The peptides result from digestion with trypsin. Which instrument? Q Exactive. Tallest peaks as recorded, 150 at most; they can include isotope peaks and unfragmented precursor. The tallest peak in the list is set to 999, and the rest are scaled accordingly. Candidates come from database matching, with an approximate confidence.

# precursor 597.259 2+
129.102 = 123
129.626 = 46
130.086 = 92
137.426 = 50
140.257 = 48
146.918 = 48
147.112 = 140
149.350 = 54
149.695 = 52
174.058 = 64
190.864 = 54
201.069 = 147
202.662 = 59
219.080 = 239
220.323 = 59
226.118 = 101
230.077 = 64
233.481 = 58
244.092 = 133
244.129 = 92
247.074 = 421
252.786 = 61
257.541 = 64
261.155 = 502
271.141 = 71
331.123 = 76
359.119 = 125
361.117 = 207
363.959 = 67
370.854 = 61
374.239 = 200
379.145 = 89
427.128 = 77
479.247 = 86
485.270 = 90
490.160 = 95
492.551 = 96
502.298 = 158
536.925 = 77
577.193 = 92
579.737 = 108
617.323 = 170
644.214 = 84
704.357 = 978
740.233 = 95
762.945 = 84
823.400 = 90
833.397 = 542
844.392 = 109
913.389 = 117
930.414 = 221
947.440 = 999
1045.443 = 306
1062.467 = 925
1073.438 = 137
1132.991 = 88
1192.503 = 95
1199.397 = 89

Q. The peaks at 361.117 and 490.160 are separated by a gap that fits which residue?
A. The two peaks differ by 129.043; this matches glutamate (E), residue mass 129.043.

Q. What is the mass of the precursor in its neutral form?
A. From (m/z − 1.00728) × 2 we get 1192.503 Da.

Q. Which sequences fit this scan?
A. MDNESDQINK
Posterior probability: 0.99

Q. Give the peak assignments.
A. 129.102 y1-H2O, 130.086 y1-NH3, 147.112 y1, 219.080 a2, 230.077 int DN, 244.092 int NE, 244.129 y2-NH3, 247.074 b2, 261.155 y2, 331.123 int NES, 359.119 int DNE, 361.117 b3, 374.239 y3, 485.270 y4-NH3, 490.160 b4, 502.298 y4, 577.193 b5, 617.323 y5, 704.357 y6, 833.397 y7, 930.414 y8-NH3, 947.440 y8, 1045.443 y9-NH3, 1062.467 y9

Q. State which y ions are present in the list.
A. y1, y2, y3, y4, y5, y6, y7, y8 and y9.

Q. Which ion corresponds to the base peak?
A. For m/z 947.440, the assignment is y8: the last 8 residues (NESDQINK), charge 1+.